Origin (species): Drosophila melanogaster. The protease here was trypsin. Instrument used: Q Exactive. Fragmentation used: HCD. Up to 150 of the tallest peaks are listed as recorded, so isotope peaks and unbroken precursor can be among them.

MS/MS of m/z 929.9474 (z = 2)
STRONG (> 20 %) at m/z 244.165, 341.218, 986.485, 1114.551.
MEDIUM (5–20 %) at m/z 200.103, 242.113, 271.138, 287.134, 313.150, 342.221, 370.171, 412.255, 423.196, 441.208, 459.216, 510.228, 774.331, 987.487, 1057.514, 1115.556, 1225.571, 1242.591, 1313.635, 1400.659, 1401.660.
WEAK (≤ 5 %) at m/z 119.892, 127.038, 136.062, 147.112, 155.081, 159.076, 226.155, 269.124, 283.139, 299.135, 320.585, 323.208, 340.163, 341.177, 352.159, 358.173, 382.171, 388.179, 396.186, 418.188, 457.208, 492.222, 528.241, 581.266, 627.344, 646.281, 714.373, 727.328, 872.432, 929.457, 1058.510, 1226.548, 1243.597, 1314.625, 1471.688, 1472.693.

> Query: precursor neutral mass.
1857.880 Da, from (m/z − 1.00728) × 2.

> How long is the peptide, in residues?
The peptide has 23 residues.

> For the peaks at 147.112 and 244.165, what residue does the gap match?
A gap of 97.053 fits proline (P), residue mass 97.053.

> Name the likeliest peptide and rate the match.
GAASTASAQGAGGSASSGAAPPK [confident, 99%]

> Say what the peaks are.
| m/z | ion |
|---|---|
| 147.112 | y1 +K |
| 244.165 | y2 +P |
| 341.218 | y3 +P |
| 412.255 | y4 +A |
| 627.344 | y7 +SGA |
| 714.373 | y8 +S |
| 872.432 | y10 +SA |
| 986.485 | y12 +GG |
| 1057.514 | y13 +A |
| 1114.551 | y14 +G |
| 1242.591 | y15 +Q |
| 1313.635 | y16 +A |
| 1400.659 | y17 +S |
| 1471.688 | y18 +A |
| 200.103 | b3 +GAA |
| 287.134 | b4 +S |
| 388.179 | b5 +T |
| 459.216 | b6 +A |
| 226.155 | y2-H2O |
| 323.208 | y3-H2O |
| 1225.571 | y15-NH3 |
| 269.124 | b4-H2O |
| 370.171 | b5-H2O |
| 441.208 | b6-H2O |
| 528.241 | b7-H2O |
| 727.328 | b9-H2O |
| 159.076 | int. AS |
| 342.221 | y3 isotope |
| 987.487 | y12 isotope |
| 1058.510 | y13 isotope |
| 1115.556 | y14 isotope |
| 1243.597 | y15 isotope |
| 1401.660 | y17 isotope |
| 1472.693 | y18 isotope |

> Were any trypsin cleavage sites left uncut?
There are none.

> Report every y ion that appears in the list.
y1, y2, y3, y4, y7, y8, y10, y12, y13, y14, y15, y16, y17 and y18.

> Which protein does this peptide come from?
LD29862p (Q4QQB6), residues 785 to 807 (other genes whose proteins hold it: 1).